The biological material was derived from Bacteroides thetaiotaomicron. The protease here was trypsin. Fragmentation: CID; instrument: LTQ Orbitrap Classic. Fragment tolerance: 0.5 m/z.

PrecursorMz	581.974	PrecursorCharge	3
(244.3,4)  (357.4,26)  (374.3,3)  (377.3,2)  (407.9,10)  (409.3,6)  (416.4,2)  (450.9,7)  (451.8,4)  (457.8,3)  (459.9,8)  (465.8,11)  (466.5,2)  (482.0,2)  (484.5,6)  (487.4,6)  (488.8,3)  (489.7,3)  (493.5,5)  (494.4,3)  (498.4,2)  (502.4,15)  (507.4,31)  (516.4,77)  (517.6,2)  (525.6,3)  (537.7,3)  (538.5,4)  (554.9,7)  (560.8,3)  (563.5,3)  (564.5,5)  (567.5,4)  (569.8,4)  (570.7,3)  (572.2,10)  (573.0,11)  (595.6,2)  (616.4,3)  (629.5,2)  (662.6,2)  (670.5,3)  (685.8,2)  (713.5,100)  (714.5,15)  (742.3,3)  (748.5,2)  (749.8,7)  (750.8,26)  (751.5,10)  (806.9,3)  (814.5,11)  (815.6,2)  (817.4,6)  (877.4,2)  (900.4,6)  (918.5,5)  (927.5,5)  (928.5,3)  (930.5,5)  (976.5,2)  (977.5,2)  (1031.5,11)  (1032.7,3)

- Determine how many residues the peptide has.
  15 residues long.

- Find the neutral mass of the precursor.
  1742.900 Da; that is (m/z − 1.00728) times 3.

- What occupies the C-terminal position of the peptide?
  Arginine, written R.

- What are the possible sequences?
  VGREDLM(ox)ITPELQAR [99%]

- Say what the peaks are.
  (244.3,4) [n/a]  (357.4,26) [y6²⁺]  (374.3,3) [y3]  (377.3,2) [n/a]  (407.9,10) [y7²⁺]  (409.3,6) [b7²⁺]  (416.4,2) [n/a]  (450.9,7) [n/a]  (451.8,4) [n/a]  (457.8,3) [n/a]  (459.9,8) [n/a]  (465.8,11) [b8²⁺]  (466.5,2) [n/a]  (482.0,2) [n/a]  (484.5,6) [n/a]  (487.4,6) [y4]  (488.8,3) [n/a]  (489.7,3) [n/a]  (493.5,5) [n/a]  (494.4,3) [n/a]  (498.4,2) [n/a]  (502.4,15) [n/a]  (507.4,31) [b9-H2O²⁺]  (516.4,77) [b9²⁺]  (517.6,2) [n/a]  (525.6,3) [n/a]  (537.7,3) [n/a]  (538.5,4) [n/a]  (554.9,7) [n/a]  (560.8,3) [n/a]  (563.5,3) [n/a]  (564.5,5) [n/a]  (567.5,4) [n/a]  (569.8,4) [n/a]  (570.7,3) [n/a]  (572.2,10) [n/a]  (573.0,11) [n/a]  (595.6,2) [n/a]  (616.4,3) [y5]  (629.5,2) [b11²⁺]  (662.6,2) [n/a]  (670.5,3) [b6]  (685.8,2) [b12²⁺]  (713.5,100) [y6]  (714.5,15) [y6 iso1]  (742.3,3) [n/a]  (748.5,2) [n/a]  (749.8,7) [n/a]  (750.8,26) [n/a]  (751.5,10) [n/a]  (806.9,3) [n/a]  (814.5,11) [y7]  (815.6,2) [y7 iso1]  (817.4,6) [b7]  (877.4,2) [n/a]  (900.4,6) [n/a]  (918.5,5) [n/a]  (927.5,5) [y8]  (928.5,3) [y8 iso1]  (930.5,5) [b8]  (976.5,2) [n/a]  (977.5,2) [n/a]  (1031.5,11) [b9]  (1032.7,3) [b9 iso1]

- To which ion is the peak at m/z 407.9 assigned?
  It is y7²⁺ at m/z 407.9: the last 7 residues (TPELQAR), charge 2+.